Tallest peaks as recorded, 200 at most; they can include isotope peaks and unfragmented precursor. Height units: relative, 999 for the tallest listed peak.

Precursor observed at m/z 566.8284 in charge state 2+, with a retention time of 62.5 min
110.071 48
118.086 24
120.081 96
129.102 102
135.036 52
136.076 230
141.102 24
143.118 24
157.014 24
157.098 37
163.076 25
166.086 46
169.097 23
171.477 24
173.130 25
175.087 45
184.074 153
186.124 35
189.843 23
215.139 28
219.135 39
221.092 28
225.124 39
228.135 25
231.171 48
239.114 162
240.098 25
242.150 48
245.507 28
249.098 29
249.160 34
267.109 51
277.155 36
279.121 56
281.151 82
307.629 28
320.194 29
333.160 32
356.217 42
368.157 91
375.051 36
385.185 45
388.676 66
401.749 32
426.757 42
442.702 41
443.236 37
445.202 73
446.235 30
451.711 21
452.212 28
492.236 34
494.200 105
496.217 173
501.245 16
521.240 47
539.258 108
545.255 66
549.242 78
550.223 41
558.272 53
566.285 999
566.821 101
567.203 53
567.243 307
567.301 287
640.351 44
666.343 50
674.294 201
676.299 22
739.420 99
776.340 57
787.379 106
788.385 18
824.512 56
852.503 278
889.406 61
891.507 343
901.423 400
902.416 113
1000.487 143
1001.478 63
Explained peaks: 118.086 -> y(1), 136.076 -> Imm-Y, 225.124 -> b(2)-NH3, 242.150 -> b(2), 281.151 -> y(2), 426.757 -> b(7)^2, 640.351 -> b(5), 739.420 -> b(6), 824.512 -> a(7), 852.503 -> b(7), 891.507 -> y(7)
Leading candidate: LQNQRVLYV
Certainty: very high, 99%
PTMs: none
Error: +1.9 ppm
Intensity explained: 18%
Observed mass: 1131.642 Da
Stretches of unproven order: L1-Q2, N3-R5

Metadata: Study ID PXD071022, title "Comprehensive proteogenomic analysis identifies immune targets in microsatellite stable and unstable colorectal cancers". This one is from Homo sapiens. Experimental condition: material: primary tumor tissue (colon); clinical group: colorectal adenocarcinoma; extract: HLA class I peptides (W6/32 immunoprecipitation). The peptides went into the measurement without being digested by a protease. Spectrometer: Orbitrap Ascend.